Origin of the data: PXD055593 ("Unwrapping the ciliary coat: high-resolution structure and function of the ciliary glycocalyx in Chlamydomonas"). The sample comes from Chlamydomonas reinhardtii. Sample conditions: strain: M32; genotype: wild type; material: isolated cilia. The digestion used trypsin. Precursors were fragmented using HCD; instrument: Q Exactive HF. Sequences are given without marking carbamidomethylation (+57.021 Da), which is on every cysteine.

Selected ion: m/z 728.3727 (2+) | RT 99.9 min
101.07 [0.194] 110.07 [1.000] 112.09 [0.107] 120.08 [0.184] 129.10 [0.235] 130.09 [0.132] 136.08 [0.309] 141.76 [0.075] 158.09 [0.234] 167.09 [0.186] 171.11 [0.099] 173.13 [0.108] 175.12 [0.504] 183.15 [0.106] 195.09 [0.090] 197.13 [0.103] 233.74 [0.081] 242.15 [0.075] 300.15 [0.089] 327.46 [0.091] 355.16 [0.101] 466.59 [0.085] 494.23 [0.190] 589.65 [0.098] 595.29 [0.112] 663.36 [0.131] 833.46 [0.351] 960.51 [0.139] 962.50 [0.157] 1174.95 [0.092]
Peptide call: [Acetyl]-GSLGHEAVAAAQFR, 90%
Formula: C63H98N20O20
Calculated monoisotopic mass: 1454.7266 Da
Precursor error: +2.9 ppm
Protein match: Pentacotripeptide-repeat region of PRORP domain-containing protein (CHLRE_01g068012v5, A0A2K3E8H3)
Stretches of unproven order: G1-L3, G4-H5, A7-V8, A9-F13
Fragment assignments: 175.12 y1 | 663.36 y6 | 833.46 y8 | 962.50 y9 | 300.15 b3 | 494.23 b5 | 158.09 y1-NH3 | 167.09 GH-CO internal | 171.11 LG internal | 195.09 GH internal | 242.15 AVA internal | 101.07 Q immonium | 110.07 H immonium | 112.09 R-NH3 immonium | 120.08 F immonium